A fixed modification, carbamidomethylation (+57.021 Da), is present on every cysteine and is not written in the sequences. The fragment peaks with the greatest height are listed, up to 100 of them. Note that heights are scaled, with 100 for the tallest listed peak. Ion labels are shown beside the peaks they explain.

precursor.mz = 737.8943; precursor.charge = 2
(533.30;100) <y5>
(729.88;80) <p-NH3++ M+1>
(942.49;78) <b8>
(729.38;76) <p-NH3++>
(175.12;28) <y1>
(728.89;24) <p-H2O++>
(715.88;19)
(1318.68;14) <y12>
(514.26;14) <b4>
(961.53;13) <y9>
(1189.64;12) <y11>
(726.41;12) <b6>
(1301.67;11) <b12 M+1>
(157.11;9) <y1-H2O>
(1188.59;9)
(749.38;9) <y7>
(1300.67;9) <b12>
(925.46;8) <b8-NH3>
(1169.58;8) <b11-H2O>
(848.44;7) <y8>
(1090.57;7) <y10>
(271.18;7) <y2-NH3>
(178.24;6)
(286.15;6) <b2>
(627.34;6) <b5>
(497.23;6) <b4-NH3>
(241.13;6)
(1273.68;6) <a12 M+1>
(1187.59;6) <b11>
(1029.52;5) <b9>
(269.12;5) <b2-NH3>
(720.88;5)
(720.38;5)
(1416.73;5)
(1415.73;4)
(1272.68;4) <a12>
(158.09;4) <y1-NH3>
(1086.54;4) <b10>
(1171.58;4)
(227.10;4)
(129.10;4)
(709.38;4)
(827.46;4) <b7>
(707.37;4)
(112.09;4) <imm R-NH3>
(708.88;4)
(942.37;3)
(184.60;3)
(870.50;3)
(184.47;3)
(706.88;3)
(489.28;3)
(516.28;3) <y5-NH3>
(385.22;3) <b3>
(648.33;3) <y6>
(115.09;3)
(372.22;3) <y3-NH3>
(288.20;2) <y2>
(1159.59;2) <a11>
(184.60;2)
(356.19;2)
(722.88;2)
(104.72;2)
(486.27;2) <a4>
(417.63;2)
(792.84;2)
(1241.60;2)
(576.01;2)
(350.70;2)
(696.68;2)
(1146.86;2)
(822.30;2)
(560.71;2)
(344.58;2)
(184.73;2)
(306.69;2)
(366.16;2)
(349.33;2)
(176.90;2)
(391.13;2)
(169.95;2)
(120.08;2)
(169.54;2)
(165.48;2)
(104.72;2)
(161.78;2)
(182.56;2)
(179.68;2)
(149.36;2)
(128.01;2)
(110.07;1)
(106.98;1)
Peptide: REVELVTDSGTIR, 99%
PTMs: none | Chemical formula: C61H107N19O23 | Calculated mass: 1473.7787 Da | Matched intensity: 78% | Cleavages seen: 12 of 12 | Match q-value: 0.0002 | Residues whose order the peaks leave open: none

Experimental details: The sample derives from Prevotella intermedia ATCC 25611 = DSM 20706. The sample: strain: ATCC 25611; medium: brain-heart infusion and tryptic soy broth with hemin, vitamin K and cysteine; time: 24 h growth. The protease used was trypsin. Instrument: Orbitrap Fusion Lumos; fragmentation: HCD.